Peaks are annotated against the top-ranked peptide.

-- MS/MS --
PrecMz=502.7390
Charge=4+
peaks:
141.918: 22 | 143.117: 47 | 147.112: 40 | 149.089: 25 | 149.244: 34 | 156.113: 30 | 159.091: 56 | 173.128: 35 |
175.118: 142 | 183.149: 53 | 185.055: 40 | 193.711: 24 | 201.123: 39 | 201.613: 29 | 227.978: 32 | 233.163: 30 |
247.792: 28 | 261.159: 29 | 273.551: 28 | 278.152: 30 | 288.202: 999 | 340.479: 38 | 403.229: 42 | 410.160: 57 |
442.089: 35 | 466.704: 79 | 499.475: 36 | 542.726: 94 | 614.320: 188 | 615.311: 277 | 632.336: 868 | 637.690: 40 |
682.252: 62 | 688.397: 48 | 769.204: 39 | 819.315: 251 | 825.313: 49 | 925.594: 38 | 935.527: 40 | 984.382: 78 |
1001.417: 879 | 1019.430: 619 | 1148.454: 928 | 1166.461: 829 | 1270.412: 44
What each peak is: 175.118 [y1 +R] | 288.202 [y2 +L] | 403.229 [y3 +D] | 632.336 [y5 +QT] | 682.252 [b5] | 819.315 [b6 +H] | 410.160 [b6²⁺] | 466.704 [b7²⁺ +I] | 1019.430 [b8 +S] | 340.479 [b8³⁺] | 1166.461 [b9 +M(+15.99)] | 614.320 [y5-H2O] | 615.311 [y5-NH3] | 1001.417 [b8-H2O] | 1148.454 [b9-H2O] | 173.128 [int(IS-CO)] | 201.123 [int(IS)] | 159.091 [immonium W]
Ranking:
  DNWHEHISM(+15.99)PLQTDLR	0.99
Modified residues: oxidation on M9; Formula: C86H130N26O28S; Calculated monoisotopic mass: 2006.9269 Da; Error: +0.0 ppm; Backbone bonds with an ion: 9 of 15; Source protein: Serine/threonine-protein kinase/endoribonuclease IRE2 (ERN2, Q76MJ5); Protein positions: 821-836; Neutral mass: 2006.927 Da

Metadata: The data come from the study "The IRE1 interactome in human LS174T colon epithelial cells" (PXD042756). Sample from Homo sapiens. Sample conditions: strain: LS174T; material: colon epithelial cell line. Digestion protease: trypsin. The spectra were recorded on Q Exactive. The software merged each recognised isotope cluster into one peak at charge 1.